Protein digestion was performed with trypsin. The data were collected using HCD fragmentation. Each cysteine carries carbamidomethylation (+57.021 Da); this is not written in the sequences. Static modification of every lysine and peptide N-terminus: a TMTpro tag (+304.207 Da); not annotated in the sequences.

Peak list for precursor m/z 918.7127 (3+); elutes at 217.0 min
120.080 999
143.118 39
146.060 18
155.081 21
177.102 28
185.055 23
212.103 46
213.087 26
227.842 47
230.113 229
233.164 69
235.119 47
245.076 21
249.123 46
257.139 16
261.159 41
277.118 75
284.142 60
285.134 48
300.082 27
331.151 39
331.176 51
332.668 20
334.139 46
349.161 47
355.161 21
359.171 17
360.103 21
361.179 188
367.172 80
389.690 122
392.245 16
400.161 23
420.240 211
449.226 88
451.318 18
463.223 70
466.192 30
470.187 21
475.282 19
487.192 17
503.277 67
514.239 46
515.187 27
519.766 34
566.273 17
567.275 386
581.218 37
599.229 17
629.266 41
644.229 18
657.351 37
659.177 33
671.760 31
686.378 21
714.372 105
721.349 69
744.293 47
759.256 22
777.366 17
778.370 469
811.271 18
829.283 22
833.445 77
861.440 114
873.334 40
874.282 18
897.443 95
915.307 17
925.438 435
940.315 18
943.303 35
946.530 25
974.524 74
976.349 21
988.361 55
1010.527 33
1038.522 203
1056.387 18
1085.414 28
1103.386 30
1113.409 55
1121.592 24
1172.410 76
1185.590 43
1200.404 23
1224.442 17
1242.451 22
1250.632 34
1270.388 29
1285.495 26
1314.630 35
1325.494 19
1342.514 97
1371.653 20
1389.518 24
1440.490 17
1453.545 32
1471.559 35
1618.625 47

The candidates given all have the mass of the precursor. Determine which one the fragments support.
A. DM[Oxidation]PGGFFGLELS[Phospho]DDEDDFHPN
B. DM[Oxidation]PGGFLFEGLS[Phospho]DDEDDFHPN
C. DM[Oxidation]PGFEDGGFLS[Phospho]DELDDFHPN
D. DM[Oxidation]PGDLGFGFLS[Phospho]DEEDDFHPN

It's B: DM[Oxidation]PGGFLFEGLS[Phospho]DDEDDFHPN. Matched b and y ions stand at 15 for A, 19 for B, 8 for C and 9 for D.

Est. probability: 99%
Labelled peaks:
y2+: 230.113
y3+: 367.172
y4+: 514.239
y5+: 629.266
y6+: 744.293
y7+: 873.334
y8+: 988.361
y9+: 1103.386
y10+: 1270.388
y12+: 1440.490
b1+: 420.240
b2+: 567.275
b4+: 721.349
b5+: 778.370
b6+: 925.438
b7+: 1038.522
b8+: 1185.590
b9+: 1314.630
b10+: 1371.653
y2-H2O+: 212.103
y2-NH3+: 213.087
y3-H2O+: 349.161
y10-H3PO4+: 1172.410
y11-H3PO4+: 1285.495
y12-H3PO4+: 1342.514
y12-H3PO4++: 671.760
y13-H3PO4+: 1471.559
y14-H3PO4+: 1618.625
y19-H2O++: 1085.414
b2-CH4SO+: 503.277
b4-CH4SO+: 657.351
b5-CH4SO+: 714.372
b6-CH4SO+: 861.440
b7-CH4SO+: 974.524
b8-CH4SO+: 1121.592
b9-CH4SO+: 1250.632
a1+: 392.245
a6+: 897.443
a7+: 1010.527
internal PG: 155.081
internal FL-CO: 233.164
internal HP: 235.119
internal DE: 245.076
internal FE-CO: 249.123
internal FH-CO: 257.139
internal FL: 261.159
internal FE: 277.118
internal FH: 285.134
internal FEG: 334.139
internal PGGF: 359.171
internal DDE: 360.103
internal DFH: 400.161
internal DDFH: 515.187
Imm-F: 120.080